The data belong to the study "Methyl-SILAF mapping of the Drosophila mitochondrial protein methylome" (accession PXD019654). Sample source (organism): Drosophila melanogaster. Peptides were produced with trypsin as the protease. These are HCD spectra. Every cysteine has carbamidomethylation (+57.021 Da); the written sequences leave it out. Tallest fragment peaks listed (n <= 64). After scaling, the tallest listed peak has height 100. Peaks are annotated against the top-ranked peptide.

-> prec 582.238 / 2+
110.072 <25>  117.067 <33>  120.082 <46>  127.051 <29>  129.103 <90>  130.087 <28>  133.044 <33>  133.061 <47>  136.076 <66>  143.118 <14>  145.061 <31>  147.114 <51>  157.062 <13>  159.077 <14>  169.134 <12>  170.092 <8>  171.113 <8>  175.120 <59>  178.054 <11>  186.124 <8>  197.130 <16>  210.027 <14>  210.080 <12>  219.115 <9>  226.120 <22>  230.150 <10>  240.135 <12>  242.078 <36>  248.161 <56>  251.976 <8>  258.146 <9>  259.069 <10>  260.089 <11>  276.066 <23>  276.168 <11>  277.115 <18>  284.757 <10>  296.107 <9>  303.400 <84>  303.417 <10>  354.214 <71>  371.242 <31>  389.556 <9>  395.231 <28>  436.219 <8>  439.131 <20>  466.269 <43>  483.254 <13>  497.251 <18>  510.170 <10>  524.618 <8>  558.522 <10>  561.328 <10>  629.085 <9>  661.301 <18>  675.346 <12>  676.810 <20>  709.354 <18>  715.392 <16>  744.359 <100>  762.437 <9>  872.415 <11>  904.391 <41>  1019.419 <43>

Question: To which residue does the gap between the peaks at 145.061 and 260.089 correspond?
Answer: Gap: 115.028 | Match: aspartate (D) | Residue mass: 115.027

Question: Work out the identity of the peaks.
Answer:
147.114: y1
248.161: y2
395.231: y3
466.269: y4
744.359: y6
904.391: y7
1019.419: y8
145.061: b2
260.089: b3
129.103: y1-H2O
130.087: y1-NH3
230.150: y2-H2O
127.051: b2-H2O
242.078: b3-H2O
117.067: a2
219.115: AF internal
276.066: DC internal
439.131: DCY internal
510.170: CYDA internal
120.082: immonium F
133.044: immonium C(cam)
136.076: immonium Y

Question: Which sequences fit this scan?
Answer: GSDCYDAFTK
Est. probability: 99%

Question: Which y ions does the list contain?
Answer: y1, y2, y3, y4, y6, y7 and y8.

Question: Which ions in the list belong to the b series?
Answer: b2 and b3.

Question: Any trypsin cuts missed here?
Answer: The peptide contains none.

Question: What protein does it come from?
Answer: GEO12235p1 (Mia40, Q9VAA6), residues 81 to 90.